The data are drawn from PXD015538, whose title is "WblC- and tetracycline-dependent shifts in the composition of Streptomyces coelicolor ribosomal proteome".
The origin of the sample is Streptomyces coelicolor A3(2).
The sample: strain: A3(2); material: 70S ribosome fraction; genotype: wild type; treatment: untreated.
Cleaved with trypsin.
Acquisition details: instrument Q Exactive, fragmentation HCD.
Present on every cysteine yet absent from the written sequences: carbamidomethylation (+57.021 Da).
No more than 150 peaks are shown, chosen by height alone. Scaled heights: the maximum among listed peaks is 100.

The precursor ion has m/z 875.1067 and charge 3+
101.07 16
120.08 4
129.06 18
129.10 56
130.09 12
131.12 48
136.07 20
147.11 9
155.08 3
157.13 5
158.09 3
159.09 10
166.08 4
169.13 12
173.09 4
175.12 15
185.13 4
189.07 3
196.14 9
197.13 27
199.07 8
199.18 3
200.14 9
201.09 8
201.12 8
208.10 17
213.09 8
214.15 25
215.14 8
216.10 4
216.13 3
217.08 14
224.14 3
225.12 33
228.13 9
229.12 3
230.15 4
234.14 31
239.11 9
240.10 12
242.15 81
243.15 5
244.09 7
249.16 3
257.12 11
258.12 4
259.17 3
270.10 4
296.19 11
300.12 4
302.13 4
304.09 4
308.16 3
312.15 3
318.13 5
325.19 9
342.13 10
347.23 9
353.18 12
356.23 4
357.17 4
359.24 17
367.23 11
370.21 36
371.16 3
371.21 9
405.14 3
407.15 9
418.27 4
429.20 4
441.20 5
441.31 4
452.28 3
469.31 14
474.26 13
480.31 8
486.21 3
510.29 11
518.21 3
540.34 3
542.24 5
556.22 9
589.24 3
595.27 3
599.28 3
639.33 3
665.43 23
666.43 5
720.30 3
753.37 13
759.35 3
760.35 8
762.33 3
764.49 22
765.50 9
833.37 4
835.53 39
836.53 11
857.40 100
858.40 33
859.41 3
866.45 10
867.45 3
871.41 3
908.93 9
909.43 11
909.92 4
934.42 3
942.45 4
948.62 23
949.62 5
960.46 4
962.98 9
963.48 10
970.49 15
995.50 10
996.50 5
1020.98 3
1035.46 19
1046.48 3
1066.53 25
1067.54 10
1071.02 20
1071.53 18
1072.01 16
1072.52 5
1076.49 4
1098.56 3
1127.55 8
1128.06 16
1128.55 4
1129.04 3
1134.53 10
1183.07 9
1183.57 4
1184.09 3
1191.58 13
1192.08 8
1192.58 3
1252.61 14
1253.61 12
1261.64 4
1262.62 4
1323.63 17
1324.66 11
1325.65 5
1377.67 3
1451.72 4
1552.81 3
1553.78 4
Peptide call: IQQITDTAEATKAWAELNEYISK
Chance of being right: 99%
Modifications: none
Molecular formula: C116H183N29O40
Calculated mass: 2622.3177 Da
Share of listed intensity explained: 41%
Cleavages seen: 17 of 22
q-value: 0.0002
Organism: Streptomyces coelicolor
Measured neutral mass: 2622.298 Da
Order taken from the database: I1-Q2, T5-D6, T7-A10
Peak labels:
147.11,y1
234.14,y2
347.23,y3
510.29,y4
639.33,y5
753.37,y6
866.45,y7
995.50,y8
1066.53,y9
1252.61,y10
1323.63,y11
1451.72,y12
1552.81,y13
962.98,y17++
1071.02,y19++
1127.55,y20++
1191.58,y21++
242.15,b2
370.21,b3
129.10,y1-H2O
130.09,y1-NH3
216.13,y2-H2O
1183.07,y21-NH3++
224.14,b2-H2O
225.12,b2-NH3
353.18,b3-NH3
214.15,a2
300.12,int(TDT-H2O)
302.13,int(TAE)
318.13,int(TDT)
357.17,int(ELN)
407.15,int(NEY)
101.07,Imm-Q
136.07,Imm-Y
159.09,Imm-W
243.15,b2 13C
371.21,b3 13C
867.45,y7 13C
963.48,y17++ 13C
996.50,y8 13C
1067.54,y9 13C
1071.53,y19++ 13C
1128.06,y20++ 13C
1128.55,y20++ 13C2
1183.57,y21-NH3++ 13C
1192.08,y21++ 13C
1192.58,y21++ 13C2
1253.61,y10 13C